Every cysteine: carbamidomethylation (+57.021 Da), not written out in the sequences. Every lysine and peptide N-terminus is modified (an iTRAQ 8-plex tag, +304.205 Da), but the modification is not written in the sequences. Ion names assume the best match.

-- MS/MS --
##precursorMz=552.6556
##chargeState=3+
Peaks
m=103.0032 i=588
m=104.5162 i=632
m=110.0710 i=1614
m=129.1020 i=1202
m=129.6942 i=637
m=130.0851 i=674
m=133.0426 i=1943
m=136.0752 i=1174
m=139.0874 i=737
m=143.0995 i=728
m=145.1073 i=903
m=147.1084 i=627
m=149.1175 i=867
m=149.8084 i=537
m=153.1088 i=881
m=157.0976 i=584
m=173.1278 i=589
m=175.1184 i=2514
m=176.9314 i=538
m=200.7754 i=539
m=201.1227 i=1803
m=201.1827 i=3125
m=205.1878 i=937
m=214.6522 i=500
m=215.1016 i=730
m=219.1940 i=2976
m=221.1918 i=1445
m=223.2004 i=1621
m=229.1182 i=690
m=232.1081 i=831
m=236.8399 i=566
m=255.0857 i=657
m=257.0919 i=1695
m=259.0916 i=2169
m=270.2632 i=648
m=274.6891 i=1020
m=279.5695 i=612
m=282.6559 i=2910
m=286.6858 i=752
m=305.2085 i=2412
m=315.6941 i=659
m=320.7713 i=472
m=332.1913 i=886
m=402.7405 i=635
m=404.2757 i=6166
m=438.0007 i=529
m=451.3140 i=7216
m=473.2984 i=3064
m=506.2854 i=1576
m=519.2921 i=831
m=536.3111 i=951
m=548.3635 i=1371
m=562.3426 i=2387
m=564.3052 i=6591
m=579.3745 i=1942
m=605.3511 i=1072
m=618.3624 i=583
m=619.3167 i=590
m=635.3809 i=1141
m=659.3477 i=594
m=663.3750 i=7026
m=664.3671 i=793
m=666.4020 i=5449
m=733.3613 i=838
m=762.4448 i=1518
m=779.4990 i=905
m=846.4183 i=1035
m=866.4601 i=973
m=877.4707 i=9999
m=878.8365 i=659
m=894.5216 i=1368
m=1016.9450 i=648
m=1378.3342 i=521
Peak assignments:
451.3140,y1 +K
579.3745,y2 +Q
666.4020,y3 +S
779.4990,y4 +L
894.5216,y5 +D
404.2757,b1 +V
564.3052,b2 +C
663.3750,b3 +V
762.4448,b4 +V
877.4707,b5 +D
562.3426,y2-NH3
536.3111,a2
635.3809,a3
173.1278,internal LS-CO
201.1227,internal LS
215.1016,internal VD
229.1182,internal DL
133.0426,imm C(cam)
305.2085,cleaved tag
664.3671,b3 13C
First choice: VCVVDLSQK (confidence 99%)
Modifications: only the fixed ones
Bond coverage: 8 of 8
Precursor neutral mass: 1654.945 Da

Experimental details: Source species: Phaeodactylum tricornutum. Conditions of this sample: material: cells; fraction: fraction 2. Data acquired on LTQ Orbitrap Velos.